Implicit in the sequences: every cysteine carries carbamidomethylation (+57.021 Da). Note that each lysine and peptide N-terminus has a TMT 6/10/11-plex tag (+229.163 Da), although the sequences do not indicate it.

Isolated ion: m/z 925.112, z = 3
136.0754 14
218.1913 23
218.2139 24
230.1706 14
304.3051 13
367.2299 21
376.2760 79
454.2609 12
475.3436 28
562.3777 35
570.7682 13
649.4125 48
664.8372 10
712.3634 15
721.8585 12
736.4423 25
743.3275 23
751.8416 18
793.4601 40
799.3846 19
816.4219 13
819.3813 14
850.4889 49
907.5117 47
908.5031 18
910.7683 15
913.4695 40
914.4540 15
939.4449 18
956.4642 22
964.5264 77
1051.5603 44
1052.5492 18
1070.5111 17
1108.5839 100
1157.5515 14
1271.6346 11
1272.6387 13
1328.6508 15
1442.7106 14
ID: HSSGGGSR[+0.9840]GGSSSGGGYGSGGGGSSSVK
Match confidence: 90%
Modifications: citrullination on R8
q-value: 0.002
Taxon: Homo sapiens
Measured neutral mass: 2772.314 Da
Order not fixed by the main ion series: S3-G6
Fragment assignments: 376.2760 = y1 | 475.3436 = y2 | 562.3777 = y3 | 649.4125 = y4 | 736.4423 = y5 | 793.4601 = y6 | 850.4889 = y7 | 907.5117 = y8 | 964.5264 = y9 | 1051.5603 = y10 | 1108.5839 = y11 | 1271.6346 = y12 | 1328.6508 = y13 | 664.8372 = y13++ | 1442.7106 = y15 | 721.8585 = y15++ | 367.2299 = b1 | 454.2609 = b2 | 712.3634 = b6 | 799.3846 = b7 | 956.4642 = b8 | 1070.5111 = b10 | 1157.5515 = b11 | 751.8416 = b16++ | 939.4449 = b8-NH3 | 570.7682 = b11-NH3++ | 743.3275 = b16-NH3++ | 136.0754 = Imm-Y | 230.1706 = intact tag | 1272.6387 = y12 isotope

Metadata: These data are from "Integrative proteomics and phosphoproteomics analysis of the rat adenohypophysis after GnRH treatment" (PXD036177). Derived from Rattus norvegicus. Conditions of this sample: material: adenohypophysis; multiplexed conditions: negative control and GnRH (gonadorelin) treated. Enzyme used for proteolysis: trypsin. MS instrument: Q Exactive HF | fragmentation: HCD.